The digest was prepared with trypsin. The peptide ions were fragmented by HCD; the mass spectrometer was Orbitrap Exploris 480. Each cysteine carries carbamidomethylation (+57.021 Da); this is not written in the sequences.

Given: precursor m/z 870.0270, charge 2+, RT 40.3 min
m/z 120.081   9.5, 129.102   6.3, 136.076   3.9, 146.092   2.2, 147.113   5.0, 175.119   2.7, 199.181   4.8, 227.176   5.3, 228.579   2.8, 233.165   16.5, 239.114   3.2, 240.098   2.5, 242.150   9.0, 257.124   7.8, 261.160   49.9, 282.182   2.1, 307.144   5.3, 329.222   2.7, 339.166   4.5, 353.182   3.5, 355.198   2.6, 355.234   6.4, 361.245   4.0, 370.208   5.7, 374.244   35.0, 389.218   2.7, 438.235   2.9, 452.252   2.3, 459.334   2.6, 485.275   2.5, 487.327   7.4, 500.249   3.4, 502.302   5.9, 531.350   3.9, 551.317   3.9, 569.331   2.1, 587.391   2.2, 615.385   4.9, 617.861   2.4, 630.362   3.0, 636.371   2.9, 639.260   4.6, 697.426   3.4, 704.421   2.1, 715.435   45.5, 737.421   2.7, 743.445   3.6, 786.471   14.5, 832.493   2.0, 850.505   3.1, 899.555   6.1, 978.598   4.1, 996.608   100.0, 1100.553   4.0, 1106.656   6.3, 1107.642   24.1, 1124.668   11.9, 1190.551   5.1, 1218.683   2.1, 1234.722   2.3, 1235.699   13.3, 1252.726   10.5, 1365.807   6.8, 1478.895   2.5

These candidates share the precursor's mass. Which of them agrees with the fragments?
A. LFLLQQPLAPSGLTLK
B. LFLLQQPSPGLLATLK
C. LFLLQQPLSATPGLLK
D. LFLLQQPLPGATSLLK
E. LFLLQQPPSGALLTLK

A, which is LFLLQQPLAPSGLTLK.

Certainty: 0.99
Annotation: y10 = 996.61; b2 = 261.16; y7 = 715.44; b3 = 374.24; y11-NH3 = 1107.64; a2 = 233.17; y8 = 786.47; y12-NH3 = 1235.70; y11 = 1124.67; y12 = 1252.73; immonium F = 120.08; int(LQ) = 242.15; int(QQ) = 257.12; b4 = 487.33; y13 = 1365.81; int(LLQ) = 355.23; y11-H2O = 1106.66; y1-H2O = 129.10; y9 = 899.56; int(FLLQ) = 502.30; int(LQQ) = 370.21; int(LL) = 227.18; y1 = 147.11; b5 = 615.39; int(LL-CO) = 199.18; y10-H2O = 978.60; y3 = 361.25; y5 = 531.35; b6 = 743.45; y7-H2O = 697.43; int(PSGL) = 355.20; a4 = 459.33; y14 = 1478.90; y12-H2O++ = 617.86; y12-H2O = 1234.72; a5 = 587.39; int(PSGLTL) = 569.33; int(PLA) = 282.18